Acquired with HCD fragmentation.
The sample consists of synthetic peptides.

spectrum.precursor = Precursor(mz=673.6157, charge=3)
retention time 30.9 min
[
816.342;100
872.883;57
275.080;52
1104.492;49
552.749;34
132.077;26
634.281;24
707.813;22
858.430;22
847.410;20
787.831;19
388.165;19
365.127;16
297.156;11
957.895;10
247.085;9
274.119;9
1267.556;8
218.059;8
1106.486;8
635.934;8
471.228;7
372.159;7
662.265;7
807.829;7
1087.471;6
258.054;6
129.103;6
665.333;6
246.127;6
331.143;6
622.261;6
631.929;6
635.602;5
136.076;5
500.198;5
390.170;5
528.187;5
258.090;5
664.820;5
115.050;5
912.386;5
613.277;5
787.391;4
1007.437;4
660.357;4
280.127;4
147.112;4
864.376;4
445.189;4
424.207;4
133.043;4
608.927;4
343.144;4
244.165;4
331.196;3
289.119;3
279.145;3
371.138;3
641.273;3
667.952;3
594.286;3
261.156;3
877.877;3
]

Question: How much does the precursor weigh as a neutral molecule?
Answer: Using (m/z − 1.00728) × 3, the mass is 2017.825 Da.

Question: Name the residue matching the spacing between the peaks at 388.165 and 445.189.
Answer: Gap 57.024: glycine (G), residue mass 57.021.

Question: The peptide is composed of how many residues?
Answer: Length: 16 residues.

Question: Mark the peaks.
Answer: y1-H2O 129.103, Imm-C(cam) 133.043, Imm-Y 136.076, y1 147.112, int GC[Carbamidomethyl] 218.059, a2 247.085, b2-NH3 258.054, int PC[Carbamidomethyl] 258.090, y2 261.156, b2 275.080, int C[Carbamidomethyl]LG 331.143, int GC[Carbamidomethyl]F 365.127, b3-NH3 371.138, b3 388.165, y7++ 424.207, b4 445.189, y9++ 552.749, y5 622.261, y10++ 634.281, y15+++ 635.602, y15+++ isotope 635.934, y11++ 707.813, y12++ 787.831, y13-NH3++ 807.829, y13++ 816.342, y7 847.410, y14-NH3++ 864.376, y14++ 872.883, y8 1007.437, y9-NH3 1087.471, y9 1104.492, y10 1267.556

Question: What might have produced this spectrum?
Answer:
* NC[Carbamidomethyl]LGC[Carbamidomethyl]FYPC[Carbamidomethyl]PKC[Carbamidomethyl]NSNK - secure